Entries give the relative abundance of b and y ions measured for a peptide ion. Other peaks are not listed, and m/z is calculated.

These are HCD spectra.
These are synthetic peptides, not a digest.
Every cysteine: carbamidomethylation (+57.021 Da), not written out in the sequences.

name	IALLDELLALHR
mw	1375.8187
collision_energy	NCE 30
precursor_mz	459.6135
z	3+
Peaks
175.119 | 240 <y1+>
185.128 | 840 <b2+>
298.213 | 110 <b3+>
312.178 | 260 <y2+>
361.737 | 80 <y6++>
425.262 | 400 <y3+>
426.259 | 130 <y7++>
483.772 | 260 <y8++>
496.299 | 1000 <y4+>
540.314 | 430 <y9++>
596.856 | 350 <y10++>
609.383 | 970 <y5+>
632.375 | 190 <y11++>
655.366 | 160 <b6+>
722.467 | 340 <y6+>
851.510 | 240 <y7+>
966.537 | 890 <y8+>
1079.621 | 190 <y9+>
$$$$

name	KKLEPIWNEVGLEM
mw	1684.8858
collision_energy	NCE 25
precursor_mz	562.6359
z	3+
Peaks
150.058 | 650 <y1+>
279.101 | 80 <y2+>
355.234 | 20 <b6++>
448.274 | 20 <b7++>
499.324 | 30 <b4+>
569.816 | 50 <b9++>
619.351 | 90 <b10++>
647.861 | 330 <b11++>
704.403 | 630 <b12++>
709.461 | 30 <b6+>
768.925 | 1000 <b13++>
895.540 | 10 <b7+>
$$$$

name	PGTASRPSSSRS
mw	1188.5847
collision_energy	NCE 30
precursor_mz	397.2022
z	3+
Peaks
155.081 | 50 <b2+>
310.654 | 10 <y6++>
432.220 | 40 <y8++>
467.739 | 90 <y9++>
518.263 | 230 <y10++>
523.247 | 10 <y5+>
546.773 | 1000 <y11++>
620.300 | 90 <y6+>
$$$$

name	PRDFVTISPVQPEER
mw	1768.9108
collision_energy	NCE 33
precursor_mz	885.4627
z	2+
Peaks
175.119 | 840 <y1+>
254.161 | 600 <b2+>
304.162 | 1000 <y2+>
369.188 | 500 <b3+>
433.204 | 30 <y3+>
458.748 | 20 <b8++>
471.238 | 120 <y8++>
507.274 | 30 <b9++>
516.257 | 70 <b4+>
530.257 | 400 <y4+>
615.325 | 110 <b5+>
620.838 | 40 <b11++>
658.315 | 80 <y5+>
716.373 | 80 <b6+>
757.384 | 40 <y6+>
829.457 | 190 <b7+>
836.936 | 130 <y14++>
854.437 | 490 <y7+>
916.489 | 250 <b8+>
941.469 | 570 <y8+>
1054.553 | 250 <y9+>
1112.610 | 190 <b10+>
1155.600 | 560 <y10+>
1240.668 | 530 <b11+>
1254.669 | 180 <y11+>
1401.737 | 380 <y12+>
1466.764 | 490 <b13+>
1516.764 | 480 <y13+>
1595.806 | 310 <b14+>
$$$$

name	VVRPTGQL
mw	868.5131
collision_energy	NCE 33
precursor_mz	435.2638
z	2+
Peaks
132.102 | 690 <y1+>
199.144 | 250 <b2+>
260.160 | 30 <y2+>
277.176 | 20 <b5++>
305.687 | 40 <b6++>
317.182 | 20 <y3+>
355.245 | 720 <b3+>
369.716 | 70 <b7++>
452.298 | 30 <b4+>
515.282 | 90 <y5+>
553.346 | 310 <b5+>
610.367 | 950 <b6+>
671.383 | 610 <y6+>
738.426 | 1000 <b7+>
770.452 | 220 <y7+>
$$$$

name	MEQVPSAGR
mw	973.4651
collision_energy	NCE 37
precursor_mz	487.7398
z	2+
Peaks
175.119 | 60 <y1+>
232.140 | 20 <y2+>
244.135 | 60 <y5++>
261.090 | 150 <b2+>
303.178 | 20 <y3+>
389.149 | 170 <b3+>
390.210 | 50 <y4+>
487.262 | 1000 <y5+>
586.331 | 150 <y6+>
714.389 | 140 <y7+>
843.432 | 40 <y8+>
$$$$

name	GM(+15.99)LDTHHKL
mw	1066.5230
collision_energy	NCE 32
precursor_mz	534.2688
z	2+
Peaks
205.064 | 1000 <b2+>
260.197 | 420 <y2+>
318.148 | 70 <b3+>
318.185 | 40 <y5++>
375.698 | 60 <y6++>
397.256 | 580 <y3+>
432.240 | 340 <y7++>
433.175 | 70 <b4+>
468.721 | 230 <b8++>
505.758 | 150 <y8++>
635.362 | 340 <y5+>
671.282 | 70 <b6+>
750.389 | 660 <y6+>
808.341 | 70 <b7+>
863.473 | 770 <y7+>
$$$$

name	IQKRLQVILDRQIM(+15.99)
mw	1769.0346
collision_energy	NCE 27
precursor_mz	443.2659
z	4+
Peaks
166.053 | 650 <y1+>
242.150 | 175 <b2+>
279.137 | 50 <y2+>
384.248 | 50 <b6++>
433.782 | 350 <b7++>
455.289 | 175 <b11+++>
490.324 | 250 <b8++>
497.975 | 1000 <b12+++>
526.346 | 575 <b4+>
535.670 | 600 <b13+++>
563.297 | 25 <y4+>
604.380 | 25 <b10++>
678.324 | 75 <y5+>
682.430 | 125 <b11++>
746.460 | 300 <b12++>
791.408 | 50 <y6+>
$$$$

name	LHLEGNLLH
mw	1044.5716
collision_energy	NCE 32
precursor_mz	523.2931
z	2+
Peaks
156.077 | 1000 <y1+>
251.150 | 820 <b2+>
269.161 | 150 <y2+>
364.234 | 190 <b3+>
382.245 | 30 <y3+>
466.751 | 380 <y8++>
493.277 | 30 <b4+>
496.288 | 10 <y4+>
550.298 | 20 <b5+>
553.309 | 80 <y5+>
664.341 | 240 <b6+>
777.425 | 310 <b7+>
795.436 | 400 <y7+>
890.509 | 70 <b8+>
$$$$

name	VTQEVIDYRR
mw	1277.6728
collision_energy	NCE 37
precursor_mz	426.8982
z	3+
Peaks
175.119 | 560 <y1+>
201.123 | 220 <b2+>
247.645 | 1000 <y3++>
305.159 | 80 <y4++>
331.220 | 20 <y2+>
361.701 | 120 <y5++>
411.235 | 260 <y6++>
458.225 | 40 <b4+>
475.756 | 170 <y7++>
494.283 | 220 <y3+>
539.786 | 140 <y8++>
590.309 | 220 <y9++>
609.310 | 80 <y4+>
722.394 | 50 <y5+>
821.463 | 30 <y6+>
950.505 | 30 <y7+>
$$$$

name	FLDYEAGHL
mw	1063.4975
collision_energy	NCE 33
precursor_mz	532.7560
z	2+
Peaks
261.160 | 210 <b2+>
269.161 | 180 <y2+>
326.182 | 170 <y3+>
376.187 | 120 <b3+>
397.219 | 220 <y4+>
526.262 | 140 <y5+>
689.325 | 280 <y6+>
804.352 | 1000 <y7+>
917.436 | 170 <y8+>
$$$$

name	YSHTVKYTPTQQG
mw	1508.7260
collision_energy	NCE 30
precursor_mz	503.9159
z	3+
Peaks
204.098 | 824 <y2+>
251.103 | 294 <b2+>
388.162 | 412 <b3+>
489.209 | 294 <b4+>
490.745 | 1000 <b8++>
511.269 | 118 <y9++>
530.257 | 471 <y5+>
539.272 | 529 <b9++>
588.278 | 471 <b5+>
589.796 | 1000 <b10++>
653.825 | 588 <b11++>
716.373 | 118 <b6+>
879.436 | 118 <b7+>
980.484 | 412 <b8+>
$$$$

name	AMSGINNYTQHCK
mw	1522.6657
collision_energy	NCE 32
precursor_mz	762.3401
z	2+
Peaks
203.085 | 470 <b2+>
307.143 | 490 <y2+>
347.138 | 310 <b4+>
444.202 | 260 <y3+>
572.261 | 260 <y4+>
617.785 | 250 <y10++>
673.309 | 310 <y5+>
836.372 | 340 <y6+>
950.415 | 420 <y7+>
1064.458 | 1000 <y8+>
1321.595 | 290 <y11+>
$$$$